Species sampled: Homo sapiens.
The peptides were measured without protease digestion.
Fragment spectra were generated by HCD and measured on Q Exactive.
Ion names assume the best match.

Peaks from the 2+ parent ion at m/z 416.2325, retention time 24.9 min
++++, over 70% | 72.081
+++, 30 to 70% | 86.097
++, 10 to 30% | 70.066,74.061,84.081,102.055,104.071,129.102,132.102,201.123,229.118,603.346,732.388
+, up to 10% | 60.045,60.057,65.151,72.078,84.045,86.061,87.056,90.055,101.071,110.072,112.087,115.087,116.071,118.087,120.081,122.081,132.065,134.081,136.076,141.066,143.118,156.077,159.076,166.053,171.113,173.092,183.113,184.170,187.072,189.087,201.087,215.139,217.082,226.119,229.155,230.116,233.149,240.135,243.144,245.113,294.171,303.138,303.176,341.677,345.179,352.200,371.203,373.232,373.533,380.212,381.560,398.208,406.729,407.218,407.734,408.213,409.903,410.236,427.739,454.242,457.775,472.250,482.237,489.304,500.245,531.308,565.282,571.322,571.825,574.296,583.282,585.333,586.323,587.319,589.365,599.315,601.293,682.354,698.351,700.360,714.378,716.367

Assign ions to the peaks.
132.10 = y1 | 233.15 = y2 | 489.30 = y5 | 603.35 = y6 | 732.39 = y7 | 229.12 = b2 | 599.32 = b6 | 700.36 = b7 | 215.14 = y2-H2O | 585.33 = y6-H2O | 586.32 = y6-NH3 | 714.38 = y7-H2O | 682.35 = b7-H2O | 341.68 = b7-H2O 2+ | 201.12 = a2 | 571.32 = a6 | 173.09 = internal AT | 243.14 = internal NK | 371.20 = internal NKGA | 72.08 = Imm-V | 74.06 = Imm-T | 84.05 = Imm-E-H2O | 84.08 = Imm-K-NH3 | 86.10 = Imm-L/I | 87.06 = Imm-N | 102.06 = Imm-E

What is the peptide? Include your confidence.
#1 VENKGATL	very high, 99%

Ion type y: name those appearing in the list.
y1, y2, y5, y6 and y7.

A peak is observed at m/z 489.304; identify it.
mz=489.304; ion=y5; description=the last 5 residues (KGATL), charge 1+

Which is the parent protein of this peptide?
Dedicator of cytokinesis protein 2 (DOCK2, Q92608), residues 575 to 582.

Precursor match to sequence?
Compared with the calculated m/z (416.2322), the error amounts to +0.8 ppm.